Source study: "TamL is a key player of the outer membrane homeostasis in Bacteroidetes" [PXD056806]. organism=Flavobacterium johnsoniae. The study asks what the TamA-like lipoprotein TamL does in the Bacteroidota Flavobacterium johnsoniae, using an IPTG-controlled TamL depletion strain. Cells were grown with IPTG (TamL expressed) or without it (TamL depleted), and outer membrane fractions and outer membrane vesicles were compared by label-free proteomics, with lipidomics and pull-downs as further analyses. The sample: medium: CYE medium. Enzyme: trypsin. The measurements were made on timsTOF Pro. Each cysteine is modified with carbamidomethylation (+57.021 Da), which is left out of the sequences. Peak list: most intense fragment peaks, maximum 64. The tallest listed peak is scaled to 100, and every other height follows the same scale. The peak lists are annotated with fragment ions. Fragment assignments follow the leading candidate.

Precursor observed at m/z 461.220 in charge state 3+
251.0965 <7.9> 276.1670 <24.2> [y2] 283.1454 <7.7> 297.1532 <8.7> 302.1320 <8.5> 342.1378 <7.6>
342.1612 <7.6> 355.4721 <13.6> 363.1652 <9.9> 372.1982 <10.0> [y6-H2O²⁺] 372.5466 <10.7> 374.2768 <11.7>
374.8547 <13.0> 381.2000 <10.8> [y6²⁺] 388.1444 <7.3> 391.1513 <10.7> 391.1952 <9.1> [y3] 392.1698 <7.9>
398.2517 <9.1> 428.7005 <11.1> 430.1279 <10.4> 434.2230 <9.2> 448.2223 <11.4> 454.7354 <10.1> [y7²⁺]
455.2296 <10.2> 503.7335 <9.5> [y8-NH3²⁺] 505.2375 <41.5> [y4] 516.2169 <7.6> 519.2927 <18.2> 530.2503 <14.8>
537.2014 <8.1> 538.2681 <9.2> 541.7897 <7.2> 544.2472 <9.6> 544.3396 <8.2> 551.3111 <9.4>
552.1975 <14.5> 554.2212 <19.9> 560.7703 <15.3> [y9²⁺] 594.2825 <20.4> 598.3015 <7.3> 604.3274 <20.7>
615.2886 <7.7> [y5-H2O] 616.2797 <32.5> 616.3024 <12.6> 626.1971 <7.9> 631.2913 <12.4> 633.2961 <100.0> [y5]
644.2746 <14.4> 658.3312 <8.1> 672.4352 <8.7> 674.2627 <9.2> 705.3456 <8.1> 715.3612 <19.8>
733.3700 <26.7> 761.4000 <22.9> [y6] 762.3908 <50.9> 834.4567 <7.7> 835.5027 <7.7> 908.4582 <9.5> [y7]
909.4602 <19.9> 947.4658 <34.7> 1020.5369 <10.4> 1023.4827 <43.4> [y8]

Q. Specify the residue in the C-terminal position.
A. Arginine, i.e. R.

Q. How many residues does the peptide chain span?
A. Length: 11 residues.

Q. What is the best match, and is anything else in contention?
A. NFPDFKQNDTR
Posterior probability: 99%

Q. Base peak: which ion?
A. m/z 633.2961 represents y5, namely the last 5 residues (QNDTR), charge 1+.